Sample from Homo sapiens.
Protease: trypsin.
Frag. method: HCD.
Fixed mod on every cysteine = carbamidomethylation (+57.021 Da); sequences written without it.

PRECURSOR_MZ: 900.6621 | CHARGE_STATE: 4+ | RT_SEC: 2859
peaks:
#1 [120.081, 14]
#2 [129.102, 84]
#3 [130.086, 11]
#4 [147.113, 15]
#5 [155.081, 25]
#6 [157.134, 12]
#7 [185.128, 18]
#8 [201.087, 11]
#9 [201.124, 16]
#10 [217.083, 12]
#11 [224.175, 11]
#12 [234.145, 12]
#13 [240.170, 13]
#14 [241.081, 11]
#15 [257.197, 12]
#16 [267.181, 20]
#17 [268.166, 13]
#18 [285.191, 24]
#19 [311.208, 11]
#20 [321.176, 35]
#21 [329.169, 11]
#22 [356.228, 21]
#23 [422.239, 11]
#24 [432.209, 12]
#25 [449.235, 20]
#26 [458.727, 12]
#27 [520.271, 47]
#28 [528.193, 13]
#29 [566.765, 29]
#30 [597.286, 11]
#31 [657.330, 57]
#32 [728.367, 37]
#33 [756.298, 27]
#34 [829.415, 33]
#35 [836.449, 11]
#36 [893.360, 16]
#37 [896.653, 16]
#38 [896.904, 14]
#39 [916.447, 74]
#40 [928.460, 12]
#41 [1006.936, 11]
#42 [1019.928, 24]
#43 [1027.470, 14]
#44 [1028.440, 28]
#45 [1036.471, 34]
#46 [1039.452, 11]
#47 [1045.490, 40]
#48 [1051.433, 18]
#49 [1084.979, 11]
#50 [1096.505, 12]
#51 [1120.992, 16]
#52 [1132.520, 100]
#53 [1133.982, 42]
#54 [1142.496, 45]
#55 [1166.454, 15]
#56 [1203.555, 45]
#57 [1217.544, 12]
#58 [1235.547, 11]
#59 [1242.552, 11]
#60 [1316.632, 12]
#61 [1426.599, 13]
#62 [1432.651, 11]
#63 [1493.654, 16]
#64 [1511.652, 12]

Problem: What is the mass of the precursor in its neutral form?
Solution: 3598.619 Da, obtained as 4 × (m/z − 1.00728).

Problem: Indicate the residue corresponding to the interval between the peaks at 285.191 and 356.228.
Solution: The match is alanine (A): gap 71.037, residue mass 71.037.

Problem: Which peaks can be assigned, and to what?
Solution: 147.11: y(1) +K | 234.15: y(2) +S | 321.18: y(3) +S | 449.24: y(4) +Q | 520.27: y(5) +A | 657.33: y(6) +H | 329.17: y(6) 2+ | 728.37: y(7) +A | 829.42: y(8) +T | 916.45: y(9) +S | 458.73: y(9) 2+ | 1045.49: y(10) +E | 1132.52: y(11) +S | 566.77: y(11) 2+ | 1203.56: y(12) +A | 1316.63: y(13) +L | 1036.47: y(20) 2+ | 1493.65: y(28) 2+ | 285.19: b(2) +[+43.0058]-KL | 356.23: b(3) +A | 1028.44: b(18) 2+ | 1084.98: b(19) 2+ +L | 1142.50: b(20) 2+ +D | 129.10: y(1)-H2O | 130.09: y(1)-NH3 | 432.21: y(4)-NH3 | 267.18: b(2)-H2O | 268.17: b(2)-NH3 | 597.29: b(5)-NH3 | 1511.65: b(13)-NH3 | 1019.93: b(18)-NH3 2+ | 1133.98: b(20)-NH3 2+ | 257.20: a(2) | 157.13: internal LA-CO | 185.13: internal LA | 201.09: internal AE | 217.08: internal SE | 528.19: internal PEEGD | 120.08: immonium F

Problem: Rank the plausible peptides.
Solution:
- [+43.0058]-KLAEEEDLFDSAHPEEGDLDLASESTAHAQSSK, probability 0.99

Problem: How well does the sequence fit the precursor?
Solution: Using the theoretical m/z of 900.6619, one obtains an error of +0.3 ppm.

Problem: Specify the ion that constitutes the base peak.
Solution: Ion y(11) is the peak at m/z 1132.520: the last 11 residues (SESTAHAQSSK), charge 1+.

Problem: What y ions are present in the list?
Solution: y1, y2, y3, y4, y5, y6, y7, y8, y9, y10, y11, y12, y13, y20 and y28.

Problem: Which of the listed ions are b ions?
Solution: b2, b3, b18, b19 and b20.